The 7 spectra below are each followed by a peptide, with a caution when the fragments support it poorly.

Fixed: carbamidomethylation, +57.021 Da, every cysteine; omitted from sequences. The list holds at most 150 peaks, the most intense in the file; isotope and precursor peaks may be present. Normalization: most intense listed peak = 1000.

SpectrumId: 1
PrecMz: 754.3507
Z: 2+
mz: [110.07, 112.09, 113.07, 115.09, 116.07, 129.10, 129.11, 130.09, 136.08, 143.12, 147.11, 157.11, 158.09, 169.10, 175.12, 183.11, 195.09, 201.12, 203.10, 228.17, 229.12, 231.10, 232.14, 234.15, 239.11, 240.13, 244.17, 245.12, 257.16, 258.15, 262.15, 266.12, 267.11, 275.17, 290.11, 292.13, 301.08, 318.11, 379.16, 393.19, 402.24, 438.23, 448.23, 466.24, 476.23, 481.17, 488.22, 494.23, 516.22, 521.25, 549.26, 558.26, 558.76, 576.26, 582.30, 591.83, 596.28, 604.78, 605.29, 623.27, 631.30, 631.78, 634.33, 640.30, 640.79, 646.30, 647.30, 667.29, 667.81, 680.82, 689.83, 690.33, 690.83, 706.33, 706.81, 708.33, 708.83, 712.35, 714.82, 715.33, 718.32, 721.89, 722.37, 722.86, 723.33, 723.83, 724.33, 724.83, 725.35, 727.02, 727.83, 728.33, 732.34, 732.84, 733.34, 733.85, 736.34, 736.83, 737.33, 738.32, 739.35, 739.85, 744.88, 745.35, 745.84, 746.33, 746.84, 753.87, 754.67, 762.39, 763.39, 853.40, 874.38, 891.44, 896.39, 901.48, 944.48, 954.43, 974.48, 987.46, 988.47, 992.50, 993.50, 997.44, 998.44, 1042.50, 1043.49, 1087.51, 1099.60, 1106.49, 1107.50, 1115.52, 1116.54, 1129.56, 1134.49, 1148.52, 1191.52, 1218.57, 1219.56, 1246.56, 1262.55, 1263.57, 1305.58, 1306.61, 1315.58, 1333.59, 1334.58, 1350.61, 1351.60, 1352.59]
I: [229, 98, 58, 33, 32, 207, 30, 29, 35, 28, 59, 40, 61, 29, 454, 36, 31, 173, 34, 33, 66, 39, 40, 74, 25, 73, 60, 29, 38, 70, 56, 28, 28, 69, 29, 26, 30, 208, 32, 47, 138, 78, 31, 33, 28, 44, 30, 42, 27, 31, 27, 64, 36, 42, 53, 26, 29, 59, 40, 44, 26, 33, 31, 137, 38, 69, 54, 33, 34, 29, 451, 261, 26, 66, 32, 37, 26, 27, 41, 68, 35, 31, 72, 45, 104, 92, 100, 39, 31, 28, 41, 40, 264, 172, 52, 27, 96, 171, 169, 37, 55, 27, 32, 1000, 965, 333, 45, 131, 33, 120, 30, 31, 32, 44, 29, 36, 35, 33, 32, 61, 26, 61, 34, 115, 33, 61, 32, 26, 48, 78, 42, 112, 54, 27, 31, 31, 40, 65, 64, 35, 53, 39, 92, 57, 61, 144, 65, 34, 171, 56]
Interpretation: not identified

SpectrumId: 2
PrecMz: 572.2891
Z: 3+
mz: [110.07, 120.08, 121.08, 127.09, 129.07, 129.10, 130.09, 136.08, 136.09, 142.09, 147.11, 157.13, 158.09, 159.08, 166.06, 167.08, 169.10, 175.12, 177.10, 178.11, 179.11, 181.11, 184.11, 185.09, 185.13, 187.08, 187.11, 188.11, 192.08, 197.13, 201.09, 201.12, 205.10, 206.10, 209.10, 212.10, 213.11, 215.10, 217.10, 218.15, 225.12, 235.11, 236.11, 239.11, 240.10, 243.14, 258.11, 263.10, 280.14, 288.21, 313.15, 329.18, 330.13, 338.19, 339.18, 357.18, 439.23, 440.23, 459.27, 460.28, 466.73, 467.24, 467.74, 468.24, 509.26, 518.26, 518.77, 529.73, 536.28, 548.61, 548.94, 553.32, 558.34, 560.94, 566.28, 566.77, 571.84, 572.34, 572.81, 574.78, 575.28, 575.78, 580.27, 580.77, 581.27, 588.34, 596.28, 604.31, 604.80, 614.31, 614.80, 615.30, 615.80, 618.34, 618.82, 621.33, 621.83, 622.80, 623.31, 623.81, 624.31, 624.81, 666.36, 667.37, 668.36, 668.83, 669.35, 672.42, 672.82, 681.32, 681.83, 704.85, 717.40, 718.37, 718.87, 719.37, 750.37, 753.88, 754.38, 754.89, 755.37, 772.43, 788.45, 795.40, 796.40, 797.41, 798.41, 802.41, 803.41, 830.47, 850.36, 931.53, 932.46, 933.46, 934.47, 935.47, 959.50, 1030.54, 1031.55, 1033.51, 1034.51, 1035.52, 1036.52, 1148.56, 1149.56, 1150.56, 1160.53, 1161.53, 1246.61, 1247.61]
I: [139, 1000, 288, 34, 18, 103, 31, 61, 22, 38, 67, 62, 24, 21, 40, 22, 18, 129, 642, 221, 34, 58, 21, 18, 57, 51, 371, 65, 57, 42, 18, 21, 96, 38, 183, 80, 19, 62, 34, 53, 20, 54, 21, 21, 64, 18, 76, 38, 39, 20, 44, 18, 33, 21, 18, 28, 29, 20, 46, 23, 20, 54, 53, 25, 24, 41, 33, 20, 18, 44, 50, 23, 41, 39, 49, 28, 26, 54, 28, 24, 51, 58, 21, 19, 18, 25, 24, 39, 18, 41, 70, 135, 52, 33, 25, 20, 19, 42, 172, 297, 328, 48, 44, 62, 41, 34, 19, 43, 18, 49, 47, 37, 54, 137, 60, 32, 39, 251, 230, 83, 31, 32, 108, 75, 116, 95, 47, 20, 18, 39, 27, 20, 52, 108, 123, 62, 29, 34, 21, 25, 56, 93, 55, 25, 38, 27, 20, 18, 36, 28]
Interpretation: AHAVEGQVEDVVGNLR and a sodium ion in place of a proton (+21.982 Da), position not fixed by the fragments (confidence 90%)
Species: Homo sapiens
Peak identities: 753.88 [y14^2+]; 754.38 [y14^2+ iso1]; 209.10 [b2]; 110.07 [imm. H]; 718.37 [y13^2+]; 175.12 [y1]; 754.89 [y14^2+ iso2]; 718.87 [y13^2+ iso1]; 181.11 [a2]; 548.94 [y15^3+ iso1]; 566.28 [p-18^3+]; 459.27 [y4]; 548.61 [y15^3+]; 558.34 [y5]; 280.14 [b3]; 604.31 [y11^2+]; 668.83 [y12^2+]; 719.37 [y13^2+ iso2]; 772.43 [y7]; 158.09 [y1-17]; 529.73 [b10^2+]; 288.21 [y2]

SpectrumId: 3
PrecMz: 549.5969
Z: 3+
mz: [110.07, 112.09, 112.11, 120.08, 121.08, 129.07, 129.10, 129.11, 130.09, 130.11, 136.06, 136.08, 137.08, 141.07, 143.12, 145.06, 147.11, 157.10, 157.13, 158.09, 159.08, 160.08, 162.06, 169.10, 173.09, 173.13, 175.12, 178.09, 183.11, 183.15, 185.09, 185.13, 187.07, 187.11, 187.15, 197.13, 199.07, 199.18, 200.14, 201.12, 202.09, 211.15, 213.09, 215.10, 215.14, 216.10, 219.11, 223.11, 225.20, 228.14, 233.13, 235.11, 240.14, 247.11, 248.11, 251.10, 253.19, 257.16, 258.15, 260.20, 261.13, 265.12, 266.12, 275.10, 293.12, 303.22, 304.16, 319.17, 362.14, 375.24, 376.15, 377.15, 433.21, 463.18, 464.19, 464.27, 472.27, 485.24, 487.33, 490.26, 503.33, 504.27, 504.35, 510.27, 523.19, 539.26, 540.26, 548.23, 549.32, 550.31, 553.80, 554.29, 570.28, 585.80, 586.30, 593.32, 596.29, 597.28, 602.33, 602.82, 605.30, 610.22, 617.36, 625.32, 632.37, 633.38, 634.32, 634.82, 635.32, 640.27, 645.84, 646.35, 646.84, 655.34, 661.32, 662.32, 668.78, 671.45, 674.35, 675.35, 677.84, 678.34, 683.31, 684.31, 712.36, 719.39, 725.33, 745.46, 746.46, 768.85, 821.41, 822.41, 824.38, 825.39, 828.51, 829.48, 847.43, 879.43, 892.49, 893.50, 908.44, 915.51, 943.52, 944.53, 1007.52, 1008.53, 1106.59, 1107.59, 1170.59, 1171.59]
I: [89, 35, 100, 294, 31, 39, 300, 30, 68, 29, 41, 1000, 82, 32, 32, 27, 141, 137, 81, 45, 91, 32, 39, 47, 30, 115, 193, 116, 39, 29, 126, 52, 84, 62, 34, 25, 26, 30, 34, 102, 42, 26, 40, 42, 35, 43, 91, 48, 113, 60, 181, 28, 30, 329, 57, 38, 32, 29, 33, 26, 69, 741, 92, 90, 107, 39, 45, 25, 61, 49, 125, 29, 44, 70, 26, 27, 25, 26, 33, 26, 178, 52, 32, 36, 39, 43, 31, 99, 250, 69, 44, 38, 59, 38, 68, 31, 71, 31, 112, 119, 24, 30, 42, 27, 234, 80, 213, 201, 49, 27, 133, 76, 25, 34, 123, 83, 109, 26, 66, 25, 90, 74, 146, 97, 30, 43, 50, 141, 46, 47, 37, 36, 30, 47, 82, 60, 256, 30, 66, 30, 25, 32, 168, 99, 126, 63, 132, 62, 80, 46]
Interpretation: [Acetyl]-SYSPYDM[Oxidation]LESIRK (confidence 85%)
Elemental formula: C72H111N17O25S
Calculated monoisotopic mass: 1645.7658 Da
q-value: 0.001
Residues the ladder does not order: S1-Y2, S10-I11
Peak identities: 136.08 [imm. Y]; 265.12 [a2]; 129.10 [y1-18]; 632.37 [y5]; 634.32 [y10^2+]; 634.82 [y10^2+ iso1]; 503.33 [y4]; 147.11 [y1]; 745.46 [y6]; 645.84 [y11-64^2+]; 1106.59 [y9-64]; 1007.52 [y8]; 376.15 [int PYD]; 602.82 [y10-64^2+ iso1]; 602.33 [y10-64^2+]; 293.12 [b2]; 266.12 [a2 iso1]; 275.10 [b2-18]; 677.84 [y11^2+]; 137.08 [imm. Y iso1]; 633.38 [y5 iso1]; 1170.59 [y9]; 646.35 [y11-64^2+ iso1]; 678.34 [y11^2+ iso1]; 463.18 [int SPYD]; 130.09 [y1-17]; 892.49 [y7]; 1008.53 [y8 iso1]; 1107.59 [y9-64 iso1]; 362.14 [b3-18]; 504.27 [y8^2+]; 635.32 [y10^2+ iso2]; 746.46 [y6 iso1]; 1171.59 [y9 iso1]; 553.80 [y9-64^2+]; 303.22 [y2]; 523.19 [int PYDM[Oxidation]]; 585.80 [y9^2+]; 112.09 [imm. R-17]; 200.14 [y3-17^2+]; 129.11 [imm. R]; 893.50 [y7 iso1]; 130.11 [y1-18 iso1]; 377.15 [int PYD iso1]; 625.32 [y10-18^2+]; 640.27 [b5]; 464.19 [int SPYD iso1]; 472.27 [y8-64^2+]

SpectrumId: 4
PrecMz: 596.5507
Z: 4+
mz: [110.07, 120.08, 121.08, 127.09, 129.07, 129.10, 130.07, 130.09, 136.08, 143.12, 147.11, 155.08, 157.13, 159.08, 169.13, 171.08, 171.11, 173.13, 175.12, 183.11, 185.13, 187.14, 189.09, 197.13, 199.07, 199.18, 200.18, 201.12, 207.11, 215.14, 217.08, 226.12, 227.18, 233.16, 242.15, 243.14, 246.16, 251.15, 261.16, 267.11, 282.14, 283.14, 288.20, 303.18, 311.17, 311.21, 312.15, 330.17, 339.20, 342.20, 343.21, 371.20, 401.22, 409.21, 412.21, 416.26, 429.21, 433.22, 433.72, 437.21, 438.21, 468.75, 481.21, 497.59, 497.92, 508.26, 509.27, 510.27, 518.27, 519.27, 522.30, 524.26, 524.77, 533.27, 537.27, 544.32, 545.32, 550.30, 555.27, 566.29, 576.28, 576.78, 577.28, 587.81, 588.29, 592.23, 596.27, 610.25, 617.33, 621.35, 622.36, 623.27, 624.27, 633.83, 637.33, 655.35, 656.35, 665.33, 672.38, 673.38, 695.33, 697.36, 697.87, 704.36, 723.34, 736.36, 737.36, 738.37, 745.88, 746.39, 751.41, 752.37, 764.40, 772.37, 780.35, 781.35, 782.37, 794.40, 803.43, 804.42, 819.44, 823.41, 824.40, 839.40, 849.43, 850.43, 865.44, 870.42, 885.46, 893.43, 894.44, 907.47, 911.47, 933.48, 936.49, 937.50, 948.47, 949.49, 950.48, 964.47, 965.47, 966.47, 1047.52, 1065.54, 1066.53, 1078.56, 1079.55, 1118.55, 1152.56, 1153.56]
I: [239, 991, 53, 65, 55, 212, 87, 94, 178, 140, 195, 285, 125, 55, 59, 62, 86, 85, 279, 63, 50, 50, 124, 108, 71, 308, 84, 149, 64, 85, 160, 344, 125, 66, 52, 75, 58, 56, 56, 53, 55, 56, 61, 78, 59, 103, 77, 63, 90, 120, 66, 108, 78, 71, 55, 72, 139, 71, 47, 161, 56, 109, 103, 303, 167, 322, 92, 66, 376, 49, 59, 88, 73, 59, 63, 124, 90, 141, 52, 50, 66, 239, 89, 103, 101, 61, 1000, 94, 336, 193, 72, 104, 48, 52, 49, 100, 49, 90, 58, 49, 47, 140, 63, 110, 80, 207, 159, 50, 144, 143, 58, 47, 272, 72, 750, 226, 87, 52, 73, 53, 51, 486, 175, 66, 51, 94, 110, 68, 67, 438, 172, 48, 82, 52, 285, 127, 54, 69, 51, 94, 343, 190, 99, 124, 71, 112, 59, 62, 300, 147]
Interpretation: AVEHLDDLPGALSELSDLHAH[Oxidation]K (confidence 65%) or AVEHLDDLPGALSELSDLH[Oxidation]AHK (confidence 5%)
Peak identities (top candidate): 780.35 [b7]; 823.41 [y7]; 893.43 [b8]; 226.12 [int PGA]; 965.47 [y18-17^2+]; 508.26 [y4]; 497.59 [y14^3+]; 1152.56 [y10]; 936.49 [y8]; 155.08 [int PG]; 110.07 [imm. H]; 576.78 [y10^2+]; 781.35 [b7 iso1]; 129.10 [y1-18]; 736.36 [y6]; 147.11 [y1]; 621.35 [y5]; 894.44 [b8 iso1]; 497.92 [y14^3+ iso1]; 437.21 [b4]; 217.08 [int SE]; 737.36 [y6 iso1]; 201.12 [int LS]; 1153.56 [y10 iso1]; 745.88 [y14^2+]; 746.39 [y14^2+ iso1]; 550.30 [b5]; 143.12 [a2]; 697.36 [y13^2+]; 157.13 [int AL-28]; 189.09 [int SE-28]; 1065.54 [y9]; 865.44 [a8]; 468.75 [y8^2+]; 371.20 [y3]; 481.21 [int HLDD]; 1047.52 [b10]; 130.09 [y1-17]; 665.33 [b6]; 339.20 [int LPGA]; 577.28 [y10^2+ iso1]; 524.26 [b10^2+]; 171.11 [b2]; 173.13 [int LS-28]; 215.14 [int EL-28]; 312.15 [int LSE-18]; 243.14 [int EL]; 524.77 [b10^2+ iso1]; 622.36 [y5 iso1]; 199.07 [int SE-18]; 127.09 [int PG-28]; 183.11 [int LS-18]; 330.17 [int LSE]; 1118.55 [b11]; 311.17 [y5^2+]; 533.27 [y9^2+]; 251.15 [int HL]; 283.14 [y2-17]; 438.21 [b4 iso1]; 129.07 [int GA]; 412.21 [y7^2+]; 282.14 [b3-18]; 267.11 [int EH]; 242.15 [int GAL]; 738.37 [y6 iso2]; 185.13 [int AL]; 637.33 [a6]

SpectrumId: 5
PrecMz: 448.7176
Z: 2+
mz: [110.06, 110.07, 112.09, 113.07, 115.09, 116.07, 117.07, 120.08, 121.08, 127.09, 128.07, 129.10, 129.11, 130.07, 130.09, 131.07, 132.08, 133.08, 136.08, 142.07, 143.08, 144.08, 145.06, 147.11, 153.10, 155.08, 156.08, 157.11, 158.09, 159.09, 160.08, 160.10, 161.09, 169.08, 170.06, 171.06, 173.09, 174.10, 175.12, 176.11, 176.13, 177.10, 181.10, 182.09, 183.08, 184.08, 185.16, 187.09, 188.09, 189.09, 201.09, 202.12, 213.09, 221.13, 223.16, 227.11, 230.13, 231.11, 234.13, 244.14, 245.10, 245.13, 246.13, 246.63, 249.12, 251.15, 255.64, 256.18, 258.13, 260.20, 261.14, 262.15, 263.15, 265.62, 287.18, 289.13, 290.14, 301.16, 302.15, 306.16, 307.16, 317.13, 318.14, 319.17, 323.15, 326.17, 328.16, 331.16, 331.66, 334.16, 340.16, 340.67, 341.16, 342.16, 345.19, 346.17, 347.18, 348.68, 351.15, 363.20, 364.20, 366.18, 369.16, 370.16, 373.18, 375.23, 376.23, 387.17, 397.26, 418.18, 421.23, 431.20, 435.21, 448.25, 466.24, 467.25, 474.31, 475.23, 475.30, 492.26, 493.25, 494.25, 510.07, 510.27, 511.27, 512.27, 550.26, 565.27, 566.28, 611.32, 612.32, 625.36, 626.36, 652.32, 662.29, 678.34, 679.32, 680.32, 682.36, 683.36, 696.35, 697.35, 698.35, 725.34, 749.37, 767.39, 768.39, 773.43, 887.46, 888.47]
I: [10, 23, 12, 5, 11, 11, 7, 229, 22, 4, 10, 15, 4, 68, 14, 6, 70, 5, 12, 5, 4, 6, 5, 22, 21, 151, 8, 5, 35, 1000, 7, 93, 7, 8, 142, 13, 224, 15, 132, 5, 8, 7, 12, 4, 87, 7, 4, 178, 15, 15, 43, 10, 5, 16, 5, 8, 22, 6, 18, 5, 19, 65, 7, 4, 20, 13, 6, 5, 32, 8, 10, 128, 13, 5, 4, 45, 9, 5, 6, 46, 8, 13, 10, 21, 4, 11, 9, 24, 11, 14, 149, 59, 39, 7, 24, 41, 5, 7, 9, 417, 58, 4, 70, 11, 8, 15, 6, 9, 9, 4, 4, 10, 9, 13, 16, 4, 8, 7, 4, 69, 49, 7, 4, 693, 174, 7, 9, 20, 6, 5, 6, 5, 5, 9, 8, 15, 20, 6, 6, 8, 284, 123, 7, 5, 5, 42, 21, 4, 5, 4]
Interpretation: EAWFTSR (confidence 99%)
Elemental formula: C41H57N11O12
Calculated monoisotopic mass: 895.4188 Da
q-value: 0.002
Species: Homo sapiens
Residues the ladder does not order: none
Peak identities: 159.09 [imm. W]; 510.27 [y4]; 363.20 [y3]; 696.35 [y5]; 120.08 [imm. F]; 173.09 [a2]; 511.27 [y4 iso1]; 340.16 [y5-17^2+]; 175.12 [y1]; 262.15 [y2]; 697.35 [y5 iso1]; 160.10 [imm. W iso1]; 183.08 [b2-18]; 369.16 [b3-18]; 492.26 [y4-18]; 245.13 [y2-17]; 340.67 [y5-17^2+ iso1]; 364.20 [y3 iso1]; 306.16 [int WF-28]; 201.09 [b2]; 767.39 [y6]; 346.17 [y3-17]; 158.09 [y1-17]; 258.13 [int AW]; 345.19 [y3-18]; 121.08 [imm. F iso1]; 230.13 [int AW-28]; 768.39 [y6 iso1]; 679.32 [y5-17]; 249.12 [int FT]; 221.13 [int FT-28]; 189.09 [int TS]; 678.34 [y5-18]; 174.10 [a2 iso1]; 334.16 [int WF]; 263.15 [y2 iso1]; 112.09 [imm. R-17]; 370.16 [b3-18 iso1]; 387.17 [b3]; 435.21 [int WFT]; 307.16 [int WF-28 iso1]; 246.13 [y2-17 iso1]; 698.35 [y5 iso2]; 348.68 [y5^2+]; 184.08 [b2-18 iso1]; 512.27 [y4 iso2]; 161.09 [int TS-28]; 255.64 [y4^2+]; 231.11 [int FT-18]; 680.32 [y5-17 iso1]; 157.11 [y1-18]; 347.18 [y3-17 iso1]; 244.14 [y2-18]; 129.11 [imm. R]

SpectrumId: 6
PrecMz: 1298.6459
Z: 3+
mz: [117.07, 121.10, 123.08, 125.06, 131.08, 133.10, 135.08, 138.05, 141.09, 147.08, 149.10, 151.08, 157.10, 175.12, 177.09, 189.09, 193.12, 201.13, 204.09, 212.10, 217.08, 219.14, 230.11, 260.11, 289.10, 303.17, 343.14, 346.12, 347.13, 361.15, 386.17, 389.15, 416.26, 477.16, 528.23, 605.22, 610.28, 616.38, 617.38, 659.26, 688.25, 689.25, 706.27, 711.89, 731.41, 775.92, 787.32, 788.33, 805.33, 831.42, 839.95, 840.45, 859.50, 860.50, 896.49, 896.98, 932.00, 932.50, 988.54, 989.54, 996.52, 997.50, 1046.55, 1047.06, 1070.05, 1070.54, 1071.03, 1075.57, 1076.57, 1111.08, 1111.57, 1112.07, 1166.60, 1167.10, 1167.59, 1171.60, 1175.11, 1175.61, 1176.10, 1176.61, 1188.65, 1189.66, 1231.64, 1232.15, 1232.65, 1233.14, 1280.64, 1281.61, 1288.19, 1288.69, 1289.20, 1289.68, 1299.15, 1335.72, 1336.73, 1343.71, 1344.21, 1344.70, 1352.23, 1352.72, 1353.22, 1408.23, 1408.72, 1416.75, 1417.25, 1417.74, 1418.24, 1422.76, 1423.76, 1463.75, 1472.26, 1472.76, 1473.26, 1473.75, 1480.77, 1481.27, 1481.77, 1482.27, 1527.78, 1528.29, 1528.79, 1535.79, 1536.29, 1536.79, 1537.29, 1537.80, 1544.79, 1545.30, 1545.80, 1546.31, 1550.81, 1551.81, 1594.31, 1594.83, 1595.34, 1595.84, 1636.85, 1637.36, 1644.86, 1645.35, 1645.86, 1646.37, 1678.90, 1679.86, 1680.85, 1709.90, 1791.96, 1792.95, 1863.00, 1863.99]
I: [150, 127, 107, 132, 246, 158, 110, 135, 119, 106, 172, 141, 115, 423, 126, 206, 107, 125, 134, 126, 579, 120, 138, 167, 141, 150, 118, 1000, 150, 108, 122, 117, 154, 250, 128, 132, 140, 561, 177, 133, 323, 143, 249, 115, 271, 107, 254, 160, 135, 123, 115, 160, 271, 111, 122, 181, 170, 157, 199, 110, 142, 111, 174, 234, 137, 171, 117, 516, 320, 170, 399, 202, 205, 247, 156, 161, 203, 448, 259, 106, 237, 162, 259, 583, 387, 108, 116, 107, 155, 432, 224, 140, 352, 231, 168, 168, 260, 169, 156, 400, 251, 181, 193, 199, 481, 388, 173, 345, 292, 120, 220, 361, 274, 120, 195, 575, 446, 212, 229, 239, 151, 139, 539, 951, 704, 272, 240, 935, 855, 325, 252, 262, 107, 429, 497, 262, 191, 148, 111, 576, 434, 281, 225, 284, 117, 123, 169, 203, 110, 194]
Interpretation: SEEMQTVQQEQLLQ[Deamidated]ETQALQQSFLSEKDSLLQR (confidence 40%) or SEEMQTVQQ[Deamidated]EQLLQETQALQQSFLSEKDSLLQR (confidence 15%) or SEEMQTVQQEQ[Deamidated]LLQETQALQQSFLSEKDSLLQR (confidence 15%) or SEEMQTVQQEQLLQETQ[Deamidated]ALQQSFLSEKDSLLQR (confidence 15%)
Species: Homo sapiens
Peak identities (top candidate): 346.12 [b3]; 1536.79 [y26-18^2+ iso1]; 1545.30 [y26^2+]; 1545.80 [y26^2+ iso1]; 1537.29 [y26-18^2+ iso2]; 1232.15 [y21^2+]; 217.08 [b2]; 1645.35 [y28^2+]; 1481.27 [y25^2+]; 616.38 [y5]; 1536.29 [y26-18^2+]; 1075.57 [y9]; 1595.34 [y27^2+ iso1]; 1417.25 [y24^2+]; 1175.61 [y20^2+]; 1481.77 [y25^2+ iso1]; 1645.86 [y28^2+ iso1]; 1288.69 [y22^2+]; 1594.83 [y27^2+]; 175.12 [y1]; 1352.72 [y23^2+]; 1111.57 [y19^2+ iso1]; 1417.74 [y24^2+ iso1]; 1232.65 [y21^2+ iso1]; 1472.76 [y25-18^2+ iso1]; 1422.76 [y12]; 1546.31 [y26^2+ iso2]; 688.25 [b6-18]; 1076.57 [y9 iso1]; 1423.76 [y12 iso1]; 1646.37 [y28^2+ iso2]; 1473.26 [y25-18^2+ iso2]; 1537.80 [y26-18^2+ iso3]; 731.41 [y6]; 859.50 [y7]; 1551.81 [y13 iso1]; 1595.84 [y27^2+ iso2]; 1344.21 [y23-18^2+ iso1]; 1176.10 [y20^2+ iso1]; 787.32 [b7-18]; 1550.81 [y13]; 1353.22 [y23^2+ iso1]; 477.16 [b4]; 706.27 [b6]; 1167.10 [y20-18^2+ iso1]; 1188.65 [y10]; 1047.06 [y18^2+ iso1]; 1335.72 [y11]; 1678.90 [y14]; 1289.20 [y22^2+ iso1]; 1472.26 [y25-18^2+]; 1482.27 [y25^2+ iso2]; 189.09 [a2]; 1166.60 [y20-18^2+]; 1112.07 [y19^2+ iso2]; 988.54 [y8]; 1863.99 [y16 iso1]; 1408.72 [y24-18^2+ iso1]; 1636.85 [y28-17^2+]; 1408.23 [y24-18^2+]; 617.38 [y5 iso1]; 1046.55 [y18^2+]; 1418.24 [y24^2+ iso2]; 1111.08 [y19^2+]; 932.00 [y16^2+]; 1344.70 [y23-18^2+ iso2]; 1791.96 [y15]; 1343.71 [y23-18^2+]; 1336.73 [y11 iso1]; 260.11 [int MQ]; 1189.66 [y10 iso1]; 788.33 [b7-18 iso1]; 840.45 [y14^2+ iso1]; 932.50 [y16^2+ iso1]; 1167.59 [y20-18^2+ iso2]; 416.26 [y3]; 303.17 [y2]; 347.13 [b3 iso1]; 1637.36 [y28-17^2+ iso1]; 689.25 [b6-17]; 230.11 [int QT]; 805.33 [b7]; 605.22 [b5]; 212.10 [int QT-18]; 831.42 [y14-17^2+]; 386.17 [int QQE]; 896.49 [y15^2+]; 1473.75 [y25-18^2+ iso3]; 343.14 [int MQT-18]; 389.15 [int EMQ]; 711.89 [y12^2+]; 839.95 [y14^2+]; 860.50 [y7 iso1]; 989.54 [y8 iso1]; 1863.00 [y16]; 1233.14 [y21^2+ iso2]; 361.15 [int MQT]; 775.92 [y13^2+]; 1176.61 [y20^2+ iso2]

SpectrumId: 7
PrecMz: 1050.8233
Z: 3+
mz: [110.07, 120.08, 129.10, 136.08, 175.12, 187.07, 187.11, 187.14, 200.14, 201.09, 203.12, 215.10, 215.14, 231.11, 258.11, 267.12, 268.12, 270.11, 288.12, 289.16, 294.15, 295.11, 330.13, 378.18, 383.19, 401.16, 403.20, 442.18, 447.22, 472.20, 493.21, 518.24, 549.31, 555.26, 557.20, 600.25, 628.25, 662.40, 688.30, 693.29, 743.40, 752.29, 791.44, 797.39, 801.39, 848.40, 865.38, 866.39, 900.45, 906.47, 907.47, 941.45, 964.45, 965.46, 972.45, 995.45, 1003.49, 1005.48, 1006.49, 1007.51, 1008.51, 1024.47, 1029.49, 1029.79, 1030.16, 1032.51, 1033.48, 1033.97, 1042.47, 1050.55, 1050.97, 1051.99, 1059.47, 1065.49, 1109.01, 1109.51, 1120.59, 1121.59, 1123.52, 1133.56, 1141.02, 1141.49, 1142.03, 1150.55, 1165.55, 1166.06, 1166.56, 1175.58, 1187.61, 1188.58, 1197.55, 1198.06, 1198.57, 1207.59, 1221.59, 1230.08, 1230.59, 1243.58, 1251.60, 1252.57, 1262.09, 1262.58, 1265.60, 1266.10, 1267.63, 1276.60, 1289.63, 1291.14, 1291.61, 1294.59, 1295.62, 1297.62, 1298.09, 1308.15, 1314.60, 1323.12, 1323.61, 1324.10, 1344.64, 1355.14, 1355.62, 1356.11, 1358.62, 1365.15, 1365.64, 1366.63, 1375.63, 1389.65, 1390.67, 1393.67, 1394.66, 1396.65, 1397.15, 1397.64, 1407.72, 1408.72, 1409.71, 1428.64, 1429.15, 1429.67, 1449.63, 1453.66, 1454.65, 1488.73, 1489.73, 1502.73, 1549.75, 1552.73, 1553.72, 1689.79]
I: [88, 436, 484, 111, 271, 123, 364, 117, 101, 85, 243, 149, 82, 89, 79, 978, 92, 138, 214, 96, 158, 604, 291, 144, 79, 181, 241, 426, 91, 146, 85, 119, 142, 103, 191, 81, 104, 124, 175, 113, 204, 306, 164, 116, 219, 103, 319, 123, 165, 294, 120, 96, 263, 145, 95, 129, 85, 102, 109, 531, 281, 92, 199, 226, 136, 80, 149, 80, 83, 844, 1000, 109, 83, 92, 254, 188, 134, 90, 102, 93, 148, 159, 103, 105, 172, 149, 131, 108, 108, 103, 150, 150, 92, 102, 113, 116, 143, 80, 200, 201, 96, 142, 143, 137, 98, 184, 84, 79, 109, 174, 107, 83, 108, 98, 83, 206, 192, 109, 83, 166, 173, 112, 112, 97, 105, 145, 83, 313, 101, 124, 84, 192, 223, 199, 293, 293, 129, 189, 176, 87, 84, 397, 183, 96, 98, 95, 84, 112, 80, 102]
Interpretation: DVDAAYMNKVELEAKVDALM[Dioxidation]DEINFM[Oxidation]K (confidence 35%)
Peak identities: 129.10 [y1-18]; 120.08 [imm. F]; 187.11 [a2]; 330.13 [b3]; 801.39 [y13^2+]; 1029.49 [p-64^3+]; 401.16 [b4]; 1355.62 [b24^2+]; 294.15 [y2]; 215.10 [b2]; 472.20 [b5]; 1366.63 [y23-18^2+]; 797.39 [y6]; 1356.11 [b24^2+ iso1]; 136.08 [imm. Y]; 555.26 [y4]; 1289.63 [b23-18^2+]; 1549.75 [b14]; 1375.63 [y23^2+]

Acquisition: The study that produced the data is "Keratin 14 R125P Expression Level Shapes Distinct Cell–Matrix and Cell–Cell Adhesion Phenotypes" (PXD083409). Sample origin: Homo sapiens. Sample conditions: material: integrin adhesion complexes from keratinocytes; time: 72 h culture; extract: DTBP-crosslinked integrin adhesion complex isolation, in-gel trypsin digestion. Enzymatic digestion was performed using trypsin. Analysis was carried out on Q Exactive HF.